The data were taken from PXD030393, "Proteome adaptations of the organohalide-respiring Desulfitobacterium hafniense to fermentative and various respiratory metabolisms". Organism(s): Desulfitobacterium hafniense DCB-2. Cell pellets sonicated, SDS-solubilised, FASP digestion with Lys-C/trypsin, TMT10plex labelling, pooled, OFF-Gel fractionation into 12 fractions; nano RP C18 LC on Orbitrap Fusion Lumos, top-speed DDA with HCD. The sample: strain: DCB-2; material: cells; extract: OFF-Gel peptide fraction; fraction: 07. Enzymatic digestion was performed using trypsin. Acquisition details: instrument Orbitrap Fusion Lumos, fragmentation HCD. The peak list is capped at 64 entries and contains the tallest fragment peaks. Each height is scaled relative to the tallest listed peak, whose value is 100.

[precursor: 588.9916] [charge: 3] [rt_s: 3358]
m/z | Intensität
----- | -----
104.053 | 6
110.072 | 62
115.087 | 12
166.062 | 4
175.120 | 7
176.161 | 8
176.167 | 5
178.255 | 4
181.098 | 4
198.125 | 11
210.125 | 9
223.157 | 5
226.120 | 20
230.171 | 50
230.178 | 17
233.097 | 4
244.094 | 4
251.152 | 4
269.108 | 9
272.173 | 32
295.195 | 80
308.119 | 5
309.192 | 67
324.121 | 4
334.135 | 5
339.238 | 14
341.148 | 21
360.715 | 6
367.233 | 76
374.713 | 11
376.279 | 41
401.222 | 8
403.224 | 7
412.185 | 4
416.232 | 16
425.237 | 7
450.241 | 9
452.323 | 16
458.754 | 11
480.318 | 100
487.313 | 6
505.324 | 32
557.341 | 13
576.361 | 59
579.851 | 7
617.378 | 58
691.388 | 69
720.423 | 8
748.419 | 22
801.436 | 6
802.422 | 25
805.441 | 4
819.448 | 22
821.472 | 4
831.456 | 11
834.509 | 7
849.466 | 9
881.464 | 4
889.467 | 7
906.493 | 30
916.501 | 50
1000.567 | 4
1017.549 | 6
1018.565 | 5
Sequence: (+229.16)-HIHMTPQDAEK(+229.16) (0.99)
Mods: a TMT 6/10/11-plex tag on the N-terminus and a TMT 6/10/11-plex tag on K11; Molecular formula: C71[13C]8H127N19[15N]2O22S; Calculated monoisotopic mass: 1763.9394 Da; Error: +7.7 ppm; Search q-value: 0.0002; Source protein: Phosphate propanoyltransferase (Dhaf_4034, B8FT28); Position in protein: 123-133; Taxon: Desulfitobacterium hafniense; Neutral mass: 1763.953 Da
Fragment ions: y(1) = 376.28, y(2) = 505.32, y(3) = 576.36, y(4) = 691.39, y(5) = 819.45, y(6) = 916.50, y(6)^2+ = 458.75, y(7) = 1017.55, b(1) = 367.23, b(2) = 480.32, b(3) = 617.38, b(3)^2+ = 309.19, b(4) = 748.42, b(4)^2+ = 374.71, b(5) = 849.47, b(5)^2+ = 425.24, y(2)-H2O = 487.31, y(5)-H2O = 801.44, y(5)-NH3 = 802.42, y(5)-H2O^2+ = 401.22, y(6)-NH3^2+ = 450.24, b(5)-H2O = 831.46, b(5)-H2O^2+ = 416.23, a(1) = 339.24, a(2) = 452.32, a(4) = 720.42, a(5) = 821.47, int(PQ-CO) = 198.13, int(IH-CO) = 223.16, int(PQ) = 226.12, int(MT) = 233.10, int(QD) = 244.09, int(IH) = 251.15, int(HM) = 269.11, int(PQD) = 341.15, int(PQDA) = 412.19, M immonium = 104.05, H immonium = 110.07, whole tag = 230.17